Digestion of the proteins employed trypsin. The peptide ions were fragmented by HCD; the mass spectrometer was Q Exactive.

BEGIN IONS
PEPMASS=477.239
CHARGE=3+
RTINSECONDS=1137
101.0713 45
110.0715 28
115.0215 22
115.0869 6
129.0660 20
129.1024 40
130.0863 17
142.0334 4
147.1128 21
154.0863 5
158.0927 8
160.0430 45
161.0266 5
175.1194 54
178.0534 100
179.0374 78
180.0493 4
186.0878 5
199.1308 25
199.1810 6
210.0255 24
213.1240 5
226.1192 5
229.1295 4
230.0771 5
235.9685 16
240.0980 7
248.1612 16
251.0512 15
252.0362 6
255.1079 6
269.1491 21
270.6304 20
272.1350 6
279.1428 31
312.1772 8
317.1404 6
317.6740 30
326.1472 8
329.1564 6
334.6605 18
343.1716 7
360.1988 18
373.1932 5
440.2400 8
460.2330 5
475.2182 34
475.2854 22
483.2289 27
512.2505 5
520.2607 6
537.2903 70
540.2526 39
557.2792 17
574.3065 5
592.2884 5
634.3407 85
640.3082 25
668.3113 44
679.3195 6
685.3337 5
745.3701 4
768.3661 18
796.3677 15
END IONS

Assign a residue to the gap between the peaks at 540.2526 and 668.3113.
Here the gap is 128.0587, a match for glutamine (Q) with its residue mass of 128.0586.

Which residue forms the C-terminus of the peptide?
R (arginine).

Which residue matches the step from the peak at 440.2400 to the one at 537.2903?
The gap equals 97.0503 and corresponds to proline (P), which has a residue mass of 97.0528.

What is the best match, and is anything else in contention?
DRGPGGQQPPQHR
Confidence: 99%

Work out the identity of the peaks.
y1 at 175.1194, y2 at 312.1772, y3 at 440.2400, y4 at 537.2903, y4++ at 269.1491, y5 at 634.3407, y5++ at 317.6740, b2 at 272.1350, b3 at 329.1564, b5 at 483.2289, b6 at 540.2526, b6++ at 270.6304, b7 at 668.3113, b7++ at 334.6605, b8 at 796.3677, y1-NH3 at 158.0927, y4-NH3 at 520.2607, y6-NH3 at 745.3701, y6-NH3++ at 373.1932, b2-NH3 at 255.1079, b7-NH3++ at 326.1472, internal GQ at 186.0878, internal QP at 226.1192, internal PPQH at 460.2330, Imm-Q at 101.0713, Imm-H at 110.0715

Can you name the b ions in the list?
b2, b3, b5, b6, b7 and b8.